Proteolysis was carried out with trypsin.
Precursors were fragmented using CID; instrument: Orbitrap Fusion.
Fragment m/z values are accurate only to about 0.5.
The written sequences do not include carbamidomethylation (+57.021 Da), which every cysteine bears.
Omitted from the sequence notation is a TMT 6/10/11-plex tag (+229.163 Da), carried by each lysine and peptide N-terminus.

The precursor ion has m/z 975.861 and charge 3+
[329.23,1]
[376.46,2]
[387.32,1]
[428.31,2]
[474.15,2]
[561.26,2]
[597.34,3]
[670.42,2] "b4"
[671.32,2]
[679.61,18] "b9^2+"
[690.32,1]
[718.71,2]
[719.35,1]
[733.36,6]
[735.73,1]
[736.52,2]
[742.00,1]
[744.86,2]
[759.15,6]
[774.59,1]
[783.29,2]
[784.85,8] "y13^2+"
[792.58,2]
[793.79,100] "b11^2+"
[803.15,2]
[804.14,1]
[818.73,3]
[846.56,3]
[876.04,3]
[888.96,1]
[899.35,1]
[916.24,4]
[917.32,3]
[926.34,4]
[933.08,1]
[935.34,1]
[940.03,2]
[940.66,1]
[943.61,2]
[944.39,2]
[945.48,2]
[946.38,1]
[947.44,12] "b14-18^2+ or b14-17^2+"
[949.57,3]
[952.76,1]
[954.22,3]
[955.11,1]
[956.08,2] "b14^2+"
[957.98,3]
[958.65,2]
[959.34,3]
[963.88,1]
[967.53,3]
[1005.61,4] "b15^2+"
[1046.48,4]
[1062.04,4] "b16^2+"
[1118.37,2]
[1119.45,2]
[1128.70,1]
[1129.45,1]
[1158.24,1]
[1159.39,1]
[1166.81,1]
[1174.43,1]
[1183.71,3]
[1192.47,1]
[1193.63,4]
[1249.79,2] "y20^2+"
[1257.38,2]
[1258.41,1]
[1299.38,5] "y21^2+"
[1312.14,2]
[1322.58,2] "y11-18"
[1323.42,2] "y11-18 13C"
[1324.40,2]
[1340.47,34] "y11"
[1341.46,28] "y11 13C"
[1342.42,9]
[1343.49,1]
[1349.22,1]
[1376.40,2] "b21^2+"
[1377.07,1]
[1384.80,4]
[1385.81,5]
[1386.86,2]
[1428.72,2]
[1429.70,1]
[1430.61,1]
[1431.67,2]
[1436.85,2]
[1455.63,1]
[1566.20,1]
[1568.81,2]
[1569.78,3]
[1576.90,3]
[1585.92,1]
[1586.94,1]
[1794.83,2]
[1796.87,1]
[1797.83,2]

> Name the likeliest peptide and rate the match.
VVNQGTGKDLDPNNVIIEQEER [99%]

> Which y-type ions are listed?
y11, y13, y20 and y21.

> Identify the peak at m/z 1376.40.
What appears at m/z 1376.40 is b21^2+, namely the first 21 residues (VVNQGTGKDLDPNNVIIEQEE), charge 2+.

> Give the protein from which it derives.
Zinc finger CCHC domain-containing protein 17 (ZCCHC17, Q9NP64), residues 89 to 110.

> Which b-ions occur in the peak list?
b4, b9, b11, b14, b15, b16 and b21.